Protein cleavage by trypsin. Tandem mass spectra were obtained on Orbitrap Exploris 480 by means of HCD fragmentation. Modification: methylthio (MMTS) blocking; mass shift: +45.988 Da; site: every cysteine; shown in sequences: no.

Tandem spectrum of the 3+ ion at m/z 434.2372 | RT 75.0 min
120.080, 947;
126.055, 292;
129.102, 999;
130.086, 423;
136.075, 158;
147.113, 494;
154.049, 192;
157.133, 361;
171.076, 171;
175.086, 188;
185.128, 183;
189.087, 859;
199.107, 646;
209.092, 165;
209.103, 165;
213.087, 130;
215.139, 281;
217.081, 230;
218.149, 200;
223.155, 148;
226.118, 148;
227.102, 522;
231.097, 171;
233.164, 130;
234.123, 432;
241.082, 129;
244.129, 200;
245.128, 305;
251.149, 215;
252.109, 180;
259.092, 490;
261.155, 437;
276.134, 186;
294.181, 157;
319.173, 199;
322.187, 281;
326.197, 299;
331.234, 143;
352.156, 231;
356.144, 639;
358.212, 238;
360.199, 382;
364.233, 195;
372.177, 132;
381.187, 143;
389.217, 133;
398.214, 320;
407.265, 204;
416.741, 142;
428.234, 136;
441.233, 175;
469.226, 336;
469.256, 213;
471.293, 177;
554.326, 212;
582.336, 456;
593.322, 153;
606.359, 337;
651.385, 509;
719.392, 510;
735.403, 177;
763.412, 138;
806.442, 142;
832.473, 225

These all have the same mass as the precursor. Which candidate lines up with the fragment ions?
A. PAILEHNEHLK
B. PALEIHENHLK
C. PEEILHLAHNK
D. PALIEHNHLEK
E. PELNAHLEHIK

Select C (PEEILHLAHNK). Matches (b and y ions) = 1 for A, 1 for B, 11 for C, 1 for D and 2 for E.

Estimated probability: 0.99
Labelled peaks: 147.11 is y(1), 261.16 is y(2), 398.21 is y(3), 469.26 is y(4), 582.34 is y(5), 719.39 is y(6), 360.20 is y(6)^2, 416.74 is y(7)^2, 227.10 is b(2), 356.14 is b(3), 469.23 is b(4), 129.10 is y(1)-H2O, 130.09 is y(1)-NH3, 244.13 is y(2)-NH3, 381.19 is y(3)-NH3, 593.32 is y(10)-H2O^2, 209.09 is b(2)-H2O, 199.11 is a(2), 441.23 is a(4), 428.23 is parent-H2O^3, 322.19 is int HLA, 364.23 is int ILH, 372.18 is int EEI